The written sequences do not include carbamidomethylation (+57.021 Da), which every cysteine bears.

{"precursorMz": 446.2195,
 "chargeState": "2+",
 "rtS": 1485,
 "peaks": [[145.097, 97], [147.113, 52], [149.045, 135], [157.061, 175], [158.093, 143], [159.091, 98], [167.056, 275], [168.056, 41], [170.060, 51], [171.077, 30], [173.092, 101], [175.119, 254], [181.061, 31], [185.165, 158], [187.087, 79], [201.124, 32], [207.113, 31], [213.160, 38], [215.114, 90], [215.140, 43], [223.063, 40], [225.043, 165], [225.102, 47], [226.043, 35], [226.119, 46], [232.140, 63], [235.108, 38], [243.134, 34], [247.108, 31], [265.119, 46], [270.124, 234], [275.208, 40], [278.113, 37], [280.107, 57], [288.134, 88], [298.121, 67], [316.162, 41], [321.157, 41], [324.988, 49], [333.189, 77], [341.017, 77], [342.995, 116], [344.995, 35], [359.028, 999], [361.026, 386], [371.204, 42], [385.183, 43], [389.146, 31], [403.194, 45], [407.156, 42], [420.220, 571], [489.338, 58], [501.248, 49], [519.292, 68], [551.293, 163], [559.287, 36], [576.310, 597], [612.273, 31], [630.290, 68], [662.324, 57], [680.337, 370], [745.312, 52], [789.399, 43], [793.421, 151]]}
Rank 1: EWGVSTGR
P(correct): 99%
Alternatives: -
PTMs: none; Molecular formula: C38H58N12O13; Calculated monoisotopic mass: 890.4246 Da; Precursor error: -0.2 ppm; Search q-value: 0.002; Protein: Adenylosuccinate synthetase (MMYC01_203064, A0A175W7W3); Residues: 289-296; Taxon: Madurella mycetomatis; Stretches of unproven order: E1-W2
Ions assigned: 576.310 y6+, 420.220 y4+, 175.119 y1+, 158.093 y1-NH3+, 159.091 immonium W, 215.114 y2-NH3+, 288.134 a2+, 333.189 y3+, 519.292 y5+, 298.121 b2-H2O+, 232.140 y2+, 403.194 y4-NH3+, 316.162 y3-NH3+, 559.287 y6-NH3+

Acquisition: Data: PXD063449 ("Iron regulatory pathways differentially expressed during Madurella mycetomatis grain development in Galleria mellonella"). Material from Madurella mycetomatis was analysed. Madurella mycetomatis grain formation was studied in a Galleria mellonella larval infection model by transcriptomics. Mycelia grown 7 days in iron-deplete medium, ground in liquid nitrogen, SDS lysis, FASP tryptic digest; 250 ng peptides on Dionex RSLCnano with Q Exactive, 2 h 13 min gradient, Top15 DDA; Proteome Discoverer search. The sample: strain: MM55; material: mycelia; treatment: iron limitation; time: 7 days; medium: iron-deplete yeast nitrogen base with glucose and glutamine, pH 6.5; extract: SDS lysate, FASP tryptic digest. Cleavage enzyme: trypsin. Fragmentation: HCD; instrument: Q Exactive.